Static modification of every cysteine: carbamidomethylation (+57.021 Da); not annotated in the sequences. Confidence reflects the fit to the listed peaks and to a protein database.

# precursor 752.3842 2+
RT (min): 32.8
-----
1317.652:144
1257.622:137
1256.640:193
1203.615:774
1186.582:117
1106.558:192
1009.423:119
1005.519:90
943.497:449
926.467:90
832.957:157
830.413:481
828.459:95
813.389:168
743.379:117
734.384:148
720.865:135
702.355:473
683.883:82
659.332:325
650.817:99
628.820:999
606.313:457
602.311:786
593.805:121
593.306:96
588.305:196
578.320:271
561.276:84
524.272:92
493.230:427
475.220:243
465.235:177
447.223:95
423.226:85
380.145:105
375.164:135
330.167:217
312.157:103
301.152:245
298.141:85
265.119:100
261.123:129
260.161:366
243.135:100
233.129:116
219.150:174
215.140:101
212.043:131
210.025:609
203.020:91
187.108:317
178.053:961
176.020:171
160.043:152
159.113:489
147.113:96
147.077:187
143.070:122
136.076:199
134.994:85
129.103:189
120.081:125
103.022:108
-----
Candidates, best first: {"SVNPYLQGQRLDN": "firm"}
PTMs: none; Calculated monoisotopic mass: 1502.7478 Da; Bond coverage: 6 of 12; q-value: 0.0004; Taxon: Homo sapiens; Termini: one end was not made by the enzyme
Assigned peaks:
702.355 y6
830.413 y7 +Q
943.497 y8 +L
1106.558 y9 +Y
1203.615 y10 +P
602.311 y10++
1317.652 y11 +N
659.332 y11++
187.108 b2 +SV
301.152 b3 +N
813.389 y7-NH3
926.467 y8-NH3
1186.582 y10-NH3
593.306 y10-H2O++
650.817 y11-NH3++
159.113 a2
743.379 precursor-H2O++
375.164 int NPY
136.076 imm. Y
593.805 y10-H2O++ 13C

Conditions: This one is from Homo sapiens. Recorded for this sample: genotype: wild type. Proteolysis: trypsin. The measurements were made on Orbitrap Exploris 480.